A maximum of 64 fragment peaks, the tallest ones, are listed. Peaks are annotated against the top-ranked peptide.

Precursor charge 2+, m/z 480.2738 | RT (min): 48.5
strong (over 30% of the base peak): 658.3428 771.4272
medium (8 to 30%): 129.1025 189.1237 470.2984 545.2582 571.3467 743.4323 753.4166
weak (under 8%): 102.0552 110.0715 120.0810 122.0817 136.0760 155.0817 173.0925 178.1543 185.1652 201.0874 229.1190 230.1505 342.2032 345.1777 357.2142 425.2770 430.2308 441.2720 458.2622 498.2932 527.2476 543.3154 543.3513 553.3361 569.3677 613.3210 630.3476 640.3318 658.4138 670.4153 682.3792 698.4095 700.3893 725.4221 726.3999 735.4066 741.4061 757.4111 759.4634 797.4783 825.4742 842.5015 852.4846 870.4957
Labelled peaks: y2 at 189.1237, y6 at 658.4138, y7 at 759.4634, b2 at 201.0874, b4 at 430.2308, b5 at 545.2582, b6 at 658.3428, b7 at 771.4272, b8 at 870.4957, b5-H2O at 527.2476, b6-H2O at 640.3318, b7-H2O at 753.4166, b8-H2O at 852.4846, a2 at 173.0925, a6 at 630.3476, a7 at 743.4323, a8 at 842.5015, int. DL at 229.1190, int. TK at 230.1505, int. DLL at 342.2032, int. TKD at 345.1777, int. KDL at 357.2142, int. DLLV at 441.2720, int. TKDL at 458.2622, int. KDLL at 470.2984, imm(E) at 102.0552
ID: AETKDLLVA - 0.99
Mods: none
Molecular formula: C42H74N10O15
Mass error: -0.5 ppm
Share of listed intensity explained: 77%
Bonds covered: 7 of 8
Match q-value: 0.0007
From protein: Protein ELYS (AHCTF1, Q8WYP5)
Position in protein: 1383-1391
Organism: Homo sapiens
Observed mass: 958.533 Da

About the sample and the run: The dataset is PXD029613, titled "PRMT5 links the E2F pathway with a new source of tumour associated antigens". Taxon: Homo sapiens. Immunopeptidomics of HLA class I peptides from HCT116 colon cancer cells treated with the PRMT5 inhibitor T1-44 or DMSO vehicle. The aim is to find retained-intron-derived peptides presented on MHC class I after PRMT5 inhibition. Sample conditions: strain: HCT116; material: colon cancer cells. The experiment did not involve protease digestion of the sample. What were the spectra measured on? Orbitrap Fusion Lumos.